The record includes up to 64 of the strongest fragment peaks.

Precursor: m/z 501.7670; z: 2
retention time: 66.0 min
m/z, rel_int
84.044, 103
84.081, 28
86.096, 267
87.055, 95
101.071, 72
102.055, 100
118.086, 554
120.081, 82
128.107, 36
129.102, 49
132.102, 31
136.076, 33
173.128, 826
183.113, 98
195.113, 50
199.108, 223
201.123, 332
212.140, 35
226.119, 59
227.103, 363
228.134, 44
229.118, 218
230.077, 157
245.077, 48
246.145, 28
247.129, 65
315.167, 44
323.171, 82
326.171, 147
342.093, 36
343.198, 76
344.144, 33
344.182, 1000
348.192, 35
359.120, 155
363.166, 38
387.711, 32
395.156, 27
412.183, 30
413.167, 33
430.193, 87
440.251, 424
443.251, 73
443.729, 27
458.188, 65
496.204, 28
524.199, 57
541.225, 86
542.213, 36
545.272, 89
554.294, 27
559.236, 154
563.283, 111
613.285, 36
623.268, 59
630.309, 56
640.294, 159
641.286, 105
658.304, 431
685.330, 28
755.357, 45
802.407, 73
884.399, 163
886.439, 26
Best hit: TVFTNPPQV
Match confidence: 0.99
PTMs: none
Theoretical neutral mass: 1001.5182 Da
Precursor mass error: +1.2 ppm
Explained intensity: 43%
Bond coverage: 7 of 8
Assigned peaks:
y1	118.086
y2	246.145
y3	343.198
y4	440.251
y5	554.294
y7	802.407
b2	201.123
b3	348.192
b5	563.283
y2-H2O	228.134
y2-NH3	229.118
y3-NH3	326.171
b2-H2O	183.113
b5-H2O	545.272
a2	173.128
internal PPQ	323.171
internal FTN	363.166
immonium Q-NH3	84.044
immonium N	87.055
immonium Q	101.071
immonium F	120.081
Likely interfering peptide: SLNDEVPEV/2 at m/z 501.24, with y2 247.129, b3 315.167, y3 344.182, b4 430.193, y4 443.251, b5 559.236, b6 658.304, b7 755.357, b8 884.399

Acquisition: Derived from Homo sapiens. Sample details: run type: fraction series; strain: SK-N-MC expressing HLA-A*02:01; material: cells; health: Ewing sarcoma; treatment: interferon gamma; dose: 100 IU/mL; time: 24 h; extract: HLA class I peptides (bb7.2 immunoprecipitation); fraction: 7. Keep in mind that nobody digested this sample with a protease before measuring it. Recorded with HCD fragmentation (instrument: Orbitrap Fusion).